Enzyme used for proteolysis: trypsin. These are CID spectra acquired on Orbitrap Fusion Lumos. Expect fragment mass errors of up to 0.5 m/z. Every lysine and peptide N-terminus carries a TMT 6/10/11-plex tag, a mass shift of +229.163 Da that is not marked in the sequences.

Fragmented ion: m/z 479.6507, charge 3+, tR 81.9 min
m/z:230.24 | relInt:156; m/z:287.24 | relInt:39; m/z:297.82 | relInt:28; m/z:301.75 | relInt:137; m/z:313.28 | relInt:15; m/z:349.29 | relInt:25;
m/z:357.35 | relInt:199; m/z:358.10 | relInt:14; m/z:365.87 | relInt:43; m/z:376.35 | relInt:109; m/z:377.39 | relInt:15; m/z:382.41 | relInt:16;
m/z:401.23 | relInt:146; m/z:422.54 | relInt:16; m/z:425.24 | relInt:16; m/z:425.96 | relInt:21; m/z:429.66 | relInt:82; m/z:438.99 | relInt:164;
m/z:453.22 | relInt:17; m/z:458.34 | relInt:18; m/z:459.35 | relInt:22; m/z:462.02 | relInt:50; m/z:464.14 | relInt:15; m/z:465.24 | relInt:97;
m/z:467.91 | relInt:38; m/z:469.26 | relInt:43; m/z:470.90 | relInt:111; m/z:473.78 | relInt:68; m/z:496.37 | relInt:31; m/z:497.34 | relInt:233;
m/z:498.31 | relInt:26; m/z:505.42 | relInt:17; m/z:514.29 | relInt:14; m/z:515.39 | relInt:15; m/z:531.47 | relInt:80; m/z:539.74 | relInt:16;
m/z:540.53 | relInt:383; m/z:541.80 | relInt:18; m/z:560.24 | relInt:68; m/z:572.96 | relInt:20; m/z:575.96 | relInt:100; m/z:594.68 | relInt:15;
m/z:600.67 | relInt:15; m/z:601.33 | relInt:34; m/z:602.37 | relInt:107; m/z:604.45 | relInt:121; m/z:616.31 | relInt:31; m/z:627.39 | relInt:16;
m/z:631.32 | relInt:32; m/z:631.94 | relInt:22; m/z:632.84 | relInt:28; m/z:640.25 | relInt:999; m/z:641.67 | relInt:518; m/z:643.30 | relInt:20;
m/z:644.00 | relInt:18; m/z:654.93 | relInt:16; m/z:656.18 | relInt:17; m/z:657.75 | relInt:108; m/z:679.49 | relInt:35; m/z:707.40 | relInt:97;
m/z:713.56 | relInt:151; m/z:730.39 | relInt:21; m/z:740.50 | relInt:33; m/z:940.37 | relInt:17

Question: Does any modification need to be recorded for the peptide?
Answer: No, nothing to report.

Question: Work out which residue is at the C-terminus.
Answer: Lysine (K)

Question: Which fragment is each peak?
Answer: y1+ +K at 376.35; y4+ +PTR at 730.39; y4++ at 365.87; y6++ +PL at 470.90; y8++ +PI at 575.96; b1+ +G at 287.24; b3+ +PI at 497.34; b4++ +P at 297.82; b5+ +L at 707.40; b8++ +PTR at 531.47; y4-NH3+ at 713.56; a3+ at 469.26; prec-H2O+++ at 473.78; y1+ isotope at 377.39; b3+ isotope at 498.31

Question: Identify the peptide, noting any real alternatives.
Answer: GPIPLPTRK
Confidence: confident
Close rivals: n/a

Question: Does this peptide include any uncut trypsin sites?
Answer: 1, namely after R8.

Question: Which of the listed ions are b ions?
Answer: b1, b3, b4, b5 and b8.

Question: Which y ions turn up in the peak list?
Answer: y1, y4, y6 and y8.

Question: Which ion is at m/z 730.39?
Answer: Ion: y4+. m/z: 730.39. Corresponds to the last 4 residues (PTRK), charge 1+.